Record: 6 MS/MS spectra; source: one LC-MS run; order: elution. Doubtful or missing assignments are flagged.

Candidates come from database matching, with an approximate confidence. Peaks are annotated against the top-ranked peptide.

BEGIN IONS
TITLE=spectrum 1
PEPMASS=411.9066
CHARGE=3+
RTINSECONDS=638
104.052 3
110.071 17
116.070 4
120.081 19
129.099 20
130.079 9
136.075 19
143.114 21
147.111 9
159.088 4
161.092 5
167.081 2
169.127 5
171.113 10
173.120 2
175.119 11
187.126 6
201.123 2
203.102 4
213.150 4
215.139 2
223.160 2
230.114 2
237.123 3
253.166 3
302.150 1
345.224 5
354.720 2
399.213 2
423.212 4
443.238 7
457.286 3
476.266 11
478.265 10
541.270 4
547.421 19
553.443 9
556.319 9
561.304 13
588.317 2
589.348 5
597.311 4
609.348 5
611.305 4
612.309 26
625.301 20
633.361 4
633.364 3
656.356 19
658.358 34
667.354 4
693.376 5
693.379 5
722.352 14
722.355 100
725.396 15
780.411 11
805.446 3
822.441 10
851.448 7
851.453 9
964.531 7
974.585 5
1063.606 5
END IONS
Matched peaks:
y2 230.114
y4 443.238
y5 556.319
y6 693.379
y7 780.411
y8 851.448
y9 964.531
y10 1063.606
b2 171.113
immonium H 110.071
Top hit: AVVLASHLGRPN
Estimated probability: 90%
Modified residues: none | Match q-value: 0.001

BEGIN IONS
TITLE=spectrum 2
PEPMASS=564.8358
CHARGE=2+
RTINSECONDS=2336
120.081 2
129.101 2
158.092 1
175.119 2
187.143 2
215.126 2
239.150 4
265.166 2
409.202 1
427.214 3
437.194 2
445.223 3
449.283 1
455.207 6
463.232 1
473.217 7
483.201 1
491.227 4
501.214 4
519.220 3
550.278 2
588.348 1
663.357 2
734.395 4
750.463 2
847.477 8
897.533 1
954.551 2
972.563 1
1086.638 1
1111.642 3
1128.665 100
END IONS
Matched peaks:
y1 175.119
y5 550.278
y6 663.357
y7 734.395
y8 847.477
b7 750.463
b8 897.533
b9 954.551
y1-17 158.092
b2-17 265.166
b4-17 449.283
precursor 1128.665
immonium F 120.081
Top hit: [Delta:H(2)C(2)]-VRIAINGFGR
Estimated probability: 80%

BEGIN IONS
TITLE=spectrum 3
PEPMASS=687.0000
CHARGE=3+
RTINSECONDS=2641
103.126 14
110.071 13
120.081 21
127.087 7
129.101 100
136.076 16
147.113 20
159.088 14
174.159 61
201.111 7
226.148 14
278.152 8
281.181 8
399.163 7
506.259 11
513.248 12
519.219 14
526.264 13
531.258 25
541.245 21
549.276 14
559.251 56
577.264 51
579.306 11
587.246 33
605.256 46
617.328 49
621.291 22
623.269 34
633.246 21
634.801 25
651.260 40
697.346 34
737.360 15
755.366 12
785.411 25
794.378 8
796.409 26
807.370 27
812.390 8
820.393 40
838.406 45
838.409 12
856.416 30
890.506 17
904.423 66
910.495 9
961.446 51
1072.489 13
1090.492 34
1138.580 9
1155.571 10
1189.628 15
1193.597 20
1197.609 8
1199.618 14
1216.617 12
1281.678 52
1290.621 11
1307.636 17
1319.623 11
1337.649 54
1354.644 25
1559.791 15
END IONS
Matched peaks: no ion series assigned
Top hit: unidentified

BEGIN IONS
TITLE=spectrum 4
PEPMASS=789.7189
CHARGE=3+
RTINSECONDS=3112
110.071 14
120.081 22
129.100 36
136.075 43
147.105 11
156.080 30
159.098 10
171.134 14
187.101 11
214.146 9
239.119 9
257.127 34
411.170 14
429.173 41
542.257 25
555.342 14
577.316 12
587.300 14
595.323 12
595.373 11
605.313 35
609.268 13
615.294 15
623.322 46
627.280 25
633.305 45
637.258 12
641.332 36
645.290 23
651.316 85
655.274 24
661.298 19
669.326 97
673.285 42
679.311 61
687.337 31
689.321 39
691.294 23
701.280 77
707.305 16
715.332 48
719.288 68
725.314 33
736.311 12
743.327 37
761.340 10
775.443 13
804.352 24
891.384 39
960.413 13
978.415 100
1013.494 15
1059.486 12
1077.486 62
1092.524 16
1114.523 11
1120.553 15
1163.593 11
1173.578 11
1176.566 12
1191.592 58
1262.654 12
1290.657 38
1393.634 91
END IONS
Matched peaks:
y2 257.127
y4 429.173
y5 542.257
y6 689.321
y7 804.352
y8 891.384
y9 978.415
y10 1077.486
b7 775.443
b10 1120.553
b11 1191.592
b12 1290.657
y9-18 960.413
y12-18(2+) 615.294
b11-18 1173.578
b11-18(2+) 587.300
a11 1163.593
immonium H 110.071
immonium F 120.081
immonium Y 136.075
Top hit: LKDVVGYTEDAVVSSDFLGDTH
Estimated probability: 99%
Modified residues: none | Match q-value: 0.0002

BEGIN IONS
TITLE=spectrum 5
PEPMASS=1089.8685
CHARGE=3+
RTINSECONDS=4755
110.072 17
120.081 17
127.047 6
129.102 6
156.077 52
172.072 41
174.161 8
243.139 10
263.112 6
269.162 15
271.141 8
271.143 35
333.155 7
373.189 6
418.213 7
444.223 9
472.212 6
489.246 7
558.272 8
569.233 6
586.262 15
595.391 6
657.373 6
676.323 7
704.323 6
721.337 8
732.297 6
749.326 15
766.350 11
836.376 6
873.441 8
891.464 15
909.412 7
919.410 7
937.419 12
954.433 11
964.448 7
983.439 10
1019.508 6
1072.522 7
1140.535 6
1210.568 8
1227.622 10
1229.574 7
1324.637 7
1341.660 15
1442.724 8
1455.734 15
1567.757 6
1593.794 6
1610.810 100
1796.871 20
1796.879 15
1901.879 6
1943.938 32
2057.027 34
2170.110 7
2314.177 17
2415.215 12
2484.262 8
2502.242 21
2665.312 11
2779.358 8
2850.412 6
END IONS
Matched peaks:
y1 156.077
y2 269.162
y5 657.373
y7 891.464
y10 1227.622
y11 1341.660
y12 1442.724
y14 1610.810
y16 1796.871
y17 1943.938
y18 2057.027
y19 2170.110
y21 2314.177
y22 2415.215
y23 2502.242
y24 2665.312
y25 2779.358
y26 2850.412
b2 172.072
b3 271.141
b4 418.213
b5 489.246
b7 766.350
b9 954.433
y14-17 1593.794
y23-18 2484.262
b6-17 586.262
b7-17 749.326
int. FAN 333.155
immonium H 110.072
immonium F 120.081
Top hit: GNVFANYSTGSILFGEPATNAQHSFFQLIH
Estimated probability: 50%
Close rivals: GNVFANYSTGSILFGEPATNAQHSFFQLLH [50%]

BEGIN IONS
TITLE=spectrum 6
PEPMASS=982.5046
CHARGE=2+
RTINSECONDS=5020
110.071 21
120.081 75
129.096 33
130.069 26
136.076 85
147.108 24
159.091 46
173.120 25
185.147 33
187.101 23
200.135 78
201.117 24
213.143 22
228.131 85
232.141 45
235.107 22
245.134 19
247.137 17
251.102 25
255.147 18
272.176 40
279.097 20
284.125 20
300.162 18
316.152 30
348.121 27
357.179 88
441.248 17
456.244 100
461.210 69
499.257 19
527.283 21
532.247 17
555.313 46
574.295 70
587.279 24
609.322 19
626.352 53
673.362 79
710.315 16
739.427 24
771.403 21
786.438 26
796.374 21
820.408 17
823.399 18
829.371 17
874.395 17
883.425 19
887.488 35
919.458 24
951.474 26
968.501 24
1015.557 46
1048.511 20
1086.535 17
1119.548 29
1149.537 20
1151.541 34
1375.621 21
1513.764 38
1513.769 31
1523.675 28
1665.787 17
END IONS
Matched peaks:
b2 228.131
b3 357.179
b4 456.244
b5 555.313
b6 626.352
b7 739.427
b9 968.501
b6-17 609.322
b9-17 951.474
b10-17 1048.511
int. TVD 316.152
immonium F 120.081
immonium Y 136.076
Top hit: NIEVVAINDPFITVDYAA
Estimated probability: 90%
Modified residues: none | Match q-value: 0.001

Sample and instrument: Digestion enzyme: trypsin.